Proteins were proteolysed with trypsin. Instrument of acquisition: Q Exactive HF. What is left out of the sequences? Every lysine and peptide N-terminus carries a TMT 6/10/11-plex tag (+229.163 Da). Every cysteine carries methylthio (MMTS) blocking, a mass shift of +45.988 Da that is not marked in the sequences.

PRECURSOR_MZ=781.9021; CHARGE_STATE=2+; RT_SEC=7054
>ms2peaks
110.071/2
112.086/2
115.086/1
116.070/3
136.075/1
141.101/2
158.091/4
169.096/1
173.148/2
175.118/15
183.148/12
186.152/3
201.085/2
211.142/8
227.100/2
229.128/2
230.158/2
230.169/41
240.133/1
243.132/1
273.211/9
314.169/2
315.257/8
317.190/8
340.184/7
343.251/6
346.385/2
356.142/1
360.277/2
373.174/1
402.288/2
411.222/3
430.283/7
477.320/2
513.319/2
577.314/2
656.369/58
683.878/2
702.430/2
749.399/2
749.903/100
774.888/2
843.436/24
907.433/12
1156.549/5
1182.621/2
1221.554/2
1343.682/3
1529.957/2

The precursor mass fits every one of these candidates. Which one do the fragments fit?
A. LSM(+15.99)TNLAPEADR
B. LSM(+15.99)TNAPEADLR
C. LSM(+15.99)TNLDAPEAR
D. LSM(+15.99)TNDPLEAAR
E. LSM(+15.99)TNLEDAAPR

D, which is LSM(+15.99)TNDPLEAAR.

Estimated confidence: 99%
Ions assigned:
749.90	prec-CH4SO^2
656.37	y6
230.17	cleaved tag
843.44	b6-CH4SO
175.12	y1
907.43	b6
315.26	a1
317.19	y3
430.28	b2
340.18	PLE internal
343.25	b1
1156.55	y11-CH4SO
158.09	y1-NH3
411.22	PLEA internal
402.29	a2
513.32	b3-CH4SO
229.13	y2-NH3
112.09	R-NH3 immonium
577.31	b3
314.17	LEA internal